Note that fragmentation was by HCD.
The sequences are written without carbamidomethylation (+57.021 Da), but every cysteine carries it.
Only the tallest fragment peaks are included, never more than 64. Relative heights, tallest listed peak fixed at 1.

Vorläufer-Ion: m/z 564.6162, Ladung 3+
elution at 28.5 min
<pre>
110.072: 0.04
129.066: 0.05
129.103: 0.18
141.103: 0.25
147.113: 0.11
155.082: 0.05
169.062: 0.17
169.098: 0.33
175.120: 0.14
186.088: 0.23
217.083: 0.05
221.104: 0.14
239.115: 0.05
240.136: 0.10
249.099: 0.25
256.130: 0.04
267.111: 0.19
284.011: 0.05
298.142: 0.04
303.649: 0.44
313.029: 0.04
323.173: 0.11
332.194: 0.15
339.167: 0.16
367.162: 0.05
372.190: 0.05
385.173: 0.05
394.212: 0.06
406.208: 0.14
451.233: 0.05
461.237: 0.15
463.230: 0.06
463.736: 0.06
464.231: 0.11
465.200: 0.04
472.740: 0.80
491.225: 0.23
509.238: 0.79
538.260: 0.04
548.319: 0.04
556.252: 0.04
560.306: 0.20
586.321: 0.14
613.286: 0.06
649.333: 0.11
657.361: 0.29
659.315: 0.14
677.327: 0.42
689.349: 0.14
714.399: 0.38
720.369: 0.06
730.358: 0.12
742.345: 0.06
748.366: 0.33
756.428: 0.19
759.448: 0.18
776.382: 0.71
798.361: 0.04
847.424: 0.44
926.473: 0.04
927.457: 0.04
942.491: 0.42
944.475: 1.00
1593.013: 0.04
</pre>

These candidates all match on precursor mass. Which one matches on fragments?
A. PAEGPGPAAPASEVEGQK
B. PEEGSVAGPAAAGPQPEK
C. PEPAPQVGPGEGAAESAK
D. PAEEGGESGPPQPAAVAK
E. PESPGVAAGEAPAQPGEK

Final answer: A, PAEGPGPAAPASEVEGQK.

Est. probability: 99%
Ion assignments:
y(1)-H2O+ 129.103
a(2)+ 141.103
y(1)+ 147.113
int(GP) 155.082
b(2)+ 169.098
int(GQ) 186.088
int(SE) 217.083
int(PAA) 240.136
int(PAS) 256.130
b(3)+ 298.142
int(PGPA) 323.173
y(3)+ 332.194
int(PASE) 385.173
int(PGPAA) 394.212
y(4)+ 461.237
y(9)-H2O++ 463.736
y(9)-NH3++ 464.231
y(9)++ 472.740
b(6)-H2O+ 491.225
b(6)+ 509.238
y(5)+ 560.306
int(PASEVE) 613.286
a(8)+ 649.333
b(8)-H2O+ 659.315
b(8)+ 677.327
y(6)+ 689.349
a(9)+ 720.369
b(9)-H2O+ 730.358
b(9)+ 748.366
y(7)+ 776.382
y(8)+ 847.424
y(9)+ 944.475